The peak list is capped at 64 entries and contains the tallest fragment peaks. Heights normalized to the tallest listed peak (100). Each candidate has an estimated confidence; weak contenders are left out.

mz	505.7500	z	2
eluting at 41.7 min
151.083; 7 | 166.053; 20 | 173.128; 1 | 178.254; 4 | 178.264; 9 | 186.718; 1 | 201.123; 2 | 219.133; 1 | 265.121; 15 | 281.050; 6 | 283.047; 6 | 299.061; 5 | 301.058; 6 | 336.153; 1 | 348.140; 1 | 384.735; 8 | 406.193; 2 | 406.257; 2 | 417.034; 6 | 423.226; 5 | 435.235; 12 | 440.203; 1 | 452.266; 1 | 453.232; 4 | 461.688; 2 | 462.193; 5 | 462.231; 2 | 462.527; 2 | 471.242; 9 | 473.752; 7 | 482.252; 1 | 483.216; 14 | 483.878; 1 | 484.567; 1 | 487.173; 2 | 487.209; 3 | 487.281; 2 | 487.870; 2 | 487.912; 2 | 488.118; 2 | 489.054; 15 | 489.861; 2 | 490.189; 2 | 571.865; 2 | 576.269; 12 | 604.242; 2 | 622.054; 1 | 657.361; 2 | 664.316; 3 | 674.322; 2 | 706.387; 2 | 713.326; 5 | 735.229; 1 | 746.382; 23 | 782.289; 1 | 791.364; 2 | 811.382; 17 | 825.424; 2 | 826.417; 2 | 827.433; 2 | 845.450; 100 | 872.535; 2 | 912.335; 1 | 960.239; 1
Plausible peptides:
1. SPIHPDVVM[Oxidation] (very strong, 99%)
PTMs: oxidation on M9
Chemical formula: C44H71N11O14S
Monoisotopic mass: 1009.4903 Da
Precursor error: -4.8 ppm
Share of listed intensity explained: 54%
Bond coverage: 6 of 8
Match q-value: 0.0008
Protein match: Excitatory amino acid transporter 2 (SLC1A2, P43004)
Position in protein: 68-76
Precursor neutral mass: 1009.485 Da
Order not shown by the fragments: P5-V7
Matched peaks: y1 = 166.053, y2-CH4SO = 201.123, y2 = 265.121, b8^2+ = 423.226, b4 = 435.235, y8-H2O^2+ = 453.232, y8^2+ = 462.231, prec-CH4SO^2+ = 473.752, y5 = 576.269, y6 = 713.326, b7 = 746.382, y7 = 826.417, b8-H2O = 827.433, b8 = 845.450

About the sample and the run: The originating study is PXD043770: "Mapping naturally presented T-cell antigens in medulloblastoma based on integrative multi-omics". Taxon: Homo sapiens. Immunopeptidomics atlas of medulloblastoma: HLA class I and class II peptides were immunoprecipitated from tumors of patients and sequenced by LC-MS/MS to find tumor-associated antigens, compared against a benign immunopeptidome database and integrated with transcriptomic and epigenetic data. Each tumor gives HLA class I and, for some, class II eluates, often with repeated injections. The workflow contained no protease digestion step. The fragmentation method was CID, and the measurements were made on Orbitrap Fusion Lumos.